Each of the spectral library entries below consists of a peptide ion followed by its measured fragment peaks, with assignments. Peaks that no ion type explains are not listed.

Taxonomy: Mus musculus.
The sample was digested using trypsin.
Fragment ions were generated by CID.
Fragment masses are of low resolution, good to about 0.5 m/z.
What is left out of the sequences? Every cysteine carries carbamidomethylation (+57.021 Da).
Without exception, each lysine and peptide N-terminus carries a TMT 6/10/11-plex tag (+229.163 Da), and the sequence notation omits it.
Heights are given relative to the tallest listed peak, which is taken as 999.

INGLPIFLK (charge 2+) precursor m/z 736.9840
{343.1, 76} "b(1)"
{376.2, 250} "y(1)"
{489.1, 110} "y(2)"
{627.2, 521} "b(4)"
{636.2, 135} "y(3)"
{728.0, 999} "p-H2O 2+"
{846.4, 638} "y(5)"
{847.4, 81} "y(5) isotope"
{959.4, 96} "y(6)"
{1016.4, 93} "y(7)"
{1130.5, 208} "y(8)"
Probability correct: 99%

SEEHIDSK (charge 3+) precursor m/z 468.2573
{346.3, 26} "y(4) 2+"
{356.8, 999} "b(4) 2+"
{376.3, 62} "y(1)"
{413.3, 290} "b(5) 2+"
{414.9, 62} "y(5) 2+"
{446.3, 210} "b(2) or y(2)-NH3"
{463.3, 277} "y(2)"
{464.3, 32} "y(2) isotope"
{479.4, 148} "y(6) 2+"
{514.4, 44} "b(7) 2+"
{560.2, 30} "y(3)-H2O"
{575.2, 199} "b(3)"
{576.2, 40} "b(3) isotope"
{578.2, 670} "y(3)"
{579.2, 137} "y(3) isotope"
{691.3, 199} "y(4)"
{692.4, 42} "y(4) isotope"
{712.2, 277} "b(4)"
{713.4, 45} "b(4) isotope"
Probability correct: 99%

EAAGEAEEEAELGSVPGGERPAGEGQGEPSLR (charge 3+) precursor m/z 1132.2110
{430.3, 157} "b(2)"
{472.4, 813} "y(4)"
{473.3, 252} "y(4) isotope"
{501.4, 190} "b(3)"
{687.3, 484} "b(5)"
{688.3, 194} "b(5) isotope"
{758.4, 251} "b(6)"
{843.4, 640} "y(8)"
{844.4, 387} "y(8) isotope"
{847.9, 999} "y(17) 2+"
{887.4, 392} "b(7)"
{1016.4, 309} "b(8)"
{1126.3, 457} "p-H2O 3+"
{1145.4, 278} "b(9)"
{1190.3, 274} "y(24) 2+"
{1197.5, 249} "y(12)"
{1198.4, 273} "b(10)-H2O"
{1254.9, 301} "y(25) 2+"
{1276.9, 620} "b(24) 2+"
{1345.6, 316} "b(11)"
{1355.1, 437} "y(27) 2+"
{1519.1, 420} "y(31) 2+"
{1610.9, 251} "b(31) 2+"
Probability correct: 99%

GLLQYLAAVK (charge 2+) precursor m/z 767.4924
{376.3, 954} "y(1)"
{400.3, 372} "b(2)"
{475.2, 506} "y(2)"
{513.3, 446} "b(3)"
{546.3, 610} "y(3)"
{617.3, 876} "y(4)"
{618.3, 105} "y(4) isotope"
{641.3, 802} "b(4)"
{730.5, 637} "y(5)"
{758.4, 999} "p-H2O 2+"
{804.3, 657} "b(5)"
{893.4, 669} "y(6)"
{894.5, 166} "y(6) isotope"
{917.4, 729} "b(6)"
{918.5, 104} "b(6) isotope"
{988.5, 716} "b(7)"
{1021.5, 553} "y(7)"
{1059.6, 793} "b(8)"
{1134.6, 432} "y(8)"
{1158.6, 760} "b(9)"
{1159.6, 107} "b(9) isotope"
Probability correct: 99%

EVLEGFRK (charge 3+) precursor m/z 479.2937
{368.8, 999} "y(4) 2+"
{376.2, 127} "y(1)"
{377.2, 25} "y(1) isotope"
{379.1, 21} "b(5) 2+"
{458.1, 59} "b(2)"
{473.3, 120} "p-H2O 3+"
{539.7, 556} "y(7) 2+"
{571.2, 85} "b(3)"
{572.1, 25} "b(3) isotope"
{700.2, 400} "b(4)"
{701.3, 66} "b(4) isotope"
{757.2, 44} "b(5)"
Probability correct: 99%